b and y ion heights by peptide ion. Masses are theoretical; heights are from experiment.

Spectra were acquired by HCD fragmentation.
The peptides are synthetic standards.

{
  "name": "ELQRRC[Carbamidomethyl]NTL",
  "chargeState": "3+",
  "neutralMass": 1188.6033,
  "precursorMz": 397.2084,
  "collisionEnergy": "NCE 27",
  "peak_list": {"474.246": [100, "y7^2+"], "479.238": [92, "b7^2+"], "529.762": [91, "b8^2+"], "332.166": [81, "y5^2+"], "132.102": [75, "y1"], "530.788": [45, "y8^2+"], "233.150": [19, "y2"], "410.216": [12, "y6^2+"], "371.193": [6, "b3"], "243.134": [4, "b2"]}
}

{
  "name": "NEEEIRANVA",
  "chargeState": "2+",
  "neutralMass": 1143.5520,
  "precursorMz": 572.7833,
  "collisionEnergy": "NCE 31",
  "peak_list": {"901.474": [100, "y8"], "772.431": [53, "y7"], "244.093": [43, "b2"], "956.443": [40, "b8"], "643.389": [37, "y6"], "530.305": [24, "y5"], "373.135": [14, "b3"], "189.123": [10, "y2"], "478.725": [9, "b8^2+"], "502.178": [8, "b4"], "842.400": [8, "b7"], "771.363": [6, "b6"], "1030.516": [5, "y9"], "421.704": [4, "b7^2+"], "528.259": [3, "b9^2+"], "386.185": [1, "b6^2+"]}
}

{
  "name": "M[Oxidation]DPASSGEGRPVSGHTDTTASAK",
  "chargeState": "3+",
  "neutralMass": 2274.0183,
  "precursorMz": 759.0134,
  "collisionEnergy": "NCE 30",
  "peak_list": {"1006.985": [100, "y21^2+"], "922.940": [44, "y19^2+"], "263.070": [37, "b2"], "879.424": [28, "y18^2+"], "958.459": [23, "y20^2+"], "835.908": [17, "y17^2+"], "742.876": [8, "y15^2+"], "431.159": [6, "b4"], "1064.499": [6, "y22^2+"], "360.122": [6, "b3"], "794.389": [5, "y8"], "807.398": [4, "y16^2+"], "305.182": [4, "y3"], "518.192": [4, "b5"], "578.314": [3, "y6"], "147.113": [3, "y1"], "376.219": [3, "y4"]}
}

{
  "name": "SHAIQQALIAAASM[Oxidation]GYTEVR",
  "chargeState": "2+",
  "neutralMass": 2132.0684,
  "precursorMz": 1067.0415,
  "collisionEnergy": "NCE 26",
  "peak_list": {"1171.541": [100, "y11"], "962.542": [71, "b9"], "1100.504": [59, "y10"], "1033.579": [56, "b10"], "296.135": [49, "b3"], "736.374": [49, "b7"], "849.458": [41, "b8"], "1724.864": [40, "y16"], "1468.746": [40, "y14"], "1284.625": [36, "y12"], "665.337": [33, "b6"], "225.098": [30, "b2"], "1175.653": [27, "b12"], "1029.467": [26, "y9"], "958.430": [26, "y8"], "537.278": [22, "b5"]}
}

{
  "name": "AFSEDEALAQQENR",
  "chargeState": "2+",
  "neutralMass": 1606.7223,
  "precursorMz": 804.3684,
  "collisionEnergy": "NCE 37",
  "peak_list": {"745.359": [100, "y6"], "858.443": [60, "y7"], "929.480": [54, "y8"], "674.322": [36, "y5"], "219.113": [35, "b2"], "289.162": [32, "y2"], "1173.549": [30, "y10"], "1058.522": [29, "y9"], "546.263": [28, "y4"], "175.119": [22, "y1"], "1389.624": [21, "y12"], "418.204": [15, "y3"], "306.145": [11, "b3"], "1302.592": [10, "y11"], "550.214": [4, "b5"], "679.257": [2, "b6"], "750.294": [2, "b7"], "435.187": [2, "b4"], "863.378": [1, "b8"]}
}

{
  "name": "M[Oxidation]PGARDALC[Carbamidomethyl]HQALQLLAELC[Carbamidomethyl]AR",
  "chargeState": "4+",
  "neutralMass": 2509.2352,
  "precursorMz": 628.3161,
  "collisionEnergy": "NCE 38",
  "peak_list": {"719.340": [100, "b13^2+"], "719.350": [100, "y6"], "662.798": [53, "b12^2+"], "783.369": [39, "b14^2+"], "648.313": [32, "y5"], "627.279": [29, "b11^2+"], "519.271": [27, "y4"], "832.435": [19, "y7"], "175.119": [17, "y1"], "406.187": [16, "y3"], "839.911": [13, "b15^2+"], "563.250": [10, "b10^2+"], "945.519": [6, "y8"], "442.201": [5, "b12^3+"], "246.156": [5, "y2"], "418.522": [4, "b11^3+"], "988.434": [4, "b9"], "1125.493": [3, "b10"], "661.336": [3, "y17^3+"], "522.582": [2, "b14^3+"], "260.139": [2, "y4^2+"]}
}

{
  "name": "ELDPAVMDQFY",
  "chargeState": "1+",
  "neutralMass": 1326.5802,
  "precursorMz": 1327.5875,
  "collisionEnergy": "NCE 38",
  "peak_list": {"526.251": [100, "b5"], "625.319": [76, "b6"], "358.161": [71, "b3"], "182.081": [41, "y1"], "329.150": [27, "y2"], "455.214": [22, "b4"], "243.134": [12, "b2"], "756.360": [10, "b7"]}
}

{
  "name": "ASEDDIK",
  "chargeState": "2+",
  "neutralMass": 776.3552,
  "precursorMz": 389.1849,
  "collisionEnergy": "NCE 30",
  "peak_list": {"147.113": [100, "y1"], "260.197": [67, "y2"], "706.325": [64, "y6"], "619.293": [48, "y5"], "490.251": [25, "y4"], "159.076": [25, "b2"], "375.224": [11, "y3"], "353.666": [2, "y6^2+"]}
}

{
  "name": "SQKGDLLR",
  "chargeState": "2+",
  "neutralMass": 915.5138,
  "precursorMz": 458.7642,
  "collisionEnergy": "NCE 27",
  "peak_list": {"701.430": [100, "y6"], "573.336": [91, "y5"], "216.098": [48, "b2"], "351.219": [45, "y6^2+"], "175.119": [19, "y1"], "401.287": [17, "y3"], "516.241": [6, "b5"], "516.314": [5, "y4"], "415.248": [5, "y7^2+"], "288.203": [5, "y2"], "742.409": [2, "b7"], "344.193": [1, "b3"]}
}

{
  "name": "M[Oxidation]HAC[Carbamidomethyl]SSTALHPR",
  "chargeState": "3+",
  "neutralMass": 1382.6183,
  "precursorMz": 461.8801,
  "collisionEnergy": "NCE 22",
  "peak_list": {"409.231": [100, "y3"], "550.269": [95, "y10^2+"], "272.172": [74, "y2"], "522.315": [69, "y4"], "618.799": [49, "y11^2+"], "593.352": [48, "y5"], "862.318": [47, "b8"], "514.751": [42, "y9^2+"], "285.102": [40, "b2"], "556.734": [31, "b10^2+"], "205.119": [31, "y3^2+"], "694.399": [25, "y6"], "975.402": [22, "b9"], "297.180": [16, "y5^2+"], "261.661": [15, "y4^2+"], "347.703": [13, "y6^2+"], "175.119": [11, "y1"], "356.139": [11, "b3"], "791.281": [10, "b7"]}
}

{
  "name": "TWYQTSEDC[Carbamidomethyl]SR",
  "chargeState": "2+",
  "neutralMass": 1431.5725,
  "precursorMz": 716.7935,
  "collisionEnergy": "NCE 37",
  "peak_list": {"288.134": [100, "b2"], "1145.453": [81, "y9"], "854.331": [81, "y7"], "422.182": [65, "y3"], "753.283": [44, "y6"], "982.389": [38, "y8"], "537.209": [26, "y4"], "175.119": [18, "y1"], "666.251": [13, "y5"], "262.151": [10, "y2"], "451.198": [5, "b3"], "1331.532": [1, "y10"], "579.256": [1, "b4"]}
}

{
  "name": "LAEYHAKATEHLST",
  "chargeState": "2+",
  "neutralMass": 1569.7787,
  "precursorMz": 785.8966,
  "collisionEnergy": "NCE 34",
  "peak_list": {"626.309": [100, "b11^2+"], "185.128": [69, "b2"], "314.171": [53, "b3"], "682.852": [42, "b12^2+"], "614.293": [39, "b5"], "685.330": [33, "b6"], "726.367": [23, "b13^2+"], "957.500": [21, "y9"], "457.241": [21, "y4"], "886.463": [16, "y8"], "1094.559": [11, "y10"], "477.234": [11, "b4"], "1251.612": [10, "b11"], "547.783": [10, "y10^2+"], "729.355": [10, "y13^2+"], "758.368": [9, "y7"], "1114.553": [9, "b10"], "207.098": [8, "y2"], "120.066": [6, "y1"]}
}

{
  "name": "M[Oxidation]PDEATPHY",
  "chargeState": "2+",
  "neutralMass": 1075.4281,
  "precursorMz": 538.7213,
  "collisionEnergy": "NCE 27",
  "peak_list": {"416.193": [100, "y3"], "448.184": [56, "b8^2+"], "832.347": [48, "y7"], "465.204": [43, "y8^2+"], "517.241": [41, "y4"], "929.400": [40, "y8"], "319.140": [35, "y2"], "717.320": [26, "y6"], "245.095": [25, "b2"], "588.278": [22, "y5"], "661.250": [18, "b6"], "489.165": [14, "b4"], "416.677": [10, "y7^2+"], "360.122": [8, "b3"], "560.202": [8, "b5"], "758.303": [8, "b7"], "182.081": [5, "y1"], "895.361": [2, "b8"]}
}